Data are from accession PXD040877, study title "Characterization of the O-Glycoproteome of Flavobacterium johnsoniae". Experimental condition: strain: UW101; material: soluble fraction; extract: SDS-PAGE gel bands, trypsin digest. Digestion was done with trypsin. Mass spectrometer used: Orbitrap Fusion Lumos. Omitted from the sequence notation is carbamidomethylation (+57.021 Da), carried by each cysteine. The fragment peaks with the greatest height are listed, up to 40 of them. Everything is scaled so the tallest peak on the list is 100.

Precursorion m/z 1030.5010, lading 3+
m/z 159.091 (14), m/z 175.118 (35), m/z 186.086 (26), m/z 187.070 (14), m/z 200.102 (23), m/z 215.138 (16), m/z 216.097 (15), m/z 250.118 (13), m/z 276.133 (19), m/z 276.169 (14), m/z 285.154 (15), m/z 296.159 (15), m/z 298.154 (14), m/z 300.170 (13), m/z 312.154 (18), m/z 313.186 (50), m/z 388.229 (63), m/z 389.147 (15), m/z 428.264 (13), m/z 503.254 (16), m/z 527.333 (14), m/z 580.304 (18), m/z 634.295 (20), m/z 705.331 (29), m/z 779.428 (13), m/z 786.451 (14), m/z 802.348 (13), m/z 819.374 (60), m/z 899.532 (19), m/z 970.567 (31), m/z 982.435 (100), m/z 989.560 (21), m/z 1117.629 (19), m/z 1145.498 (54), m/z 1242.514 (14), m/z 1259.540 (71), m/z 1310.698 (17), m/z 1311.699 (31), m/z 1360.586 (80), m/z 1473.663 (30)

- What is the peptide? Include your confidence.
  1. KWLVGTTLAFQGEGQLTNYYNAMDNVR [99%]

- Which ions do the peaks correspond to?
  159.09 (imm(W)) | 175.12 (y1) | 186.09 (int(QG)) | 187.07 (int(GE)) | 215.14 (int(TL)) | 216.10 (int(TN)) | 276.13 (int(FQ)) | 298.15 (b2-NH3) | 300.17 (int(WL)) | 388.23 (y3) | 428.26 (b3) | 503.25 (y4) | 527.33 (b4) | 634.30 (y5) | 705.33 (y6) | 786.45 (b7) | 802.35 (y7-NH3) | 819.37 (y7) | 899.53 (b8) | 970.57 (b9) | 982.44 (y8) | 1117.63 (b10) | 1145.50 (y9) | 1242.51 (y10-NH3) | 1259.54 (y10) | 1360.59 (y11) | 1473.66 (y12)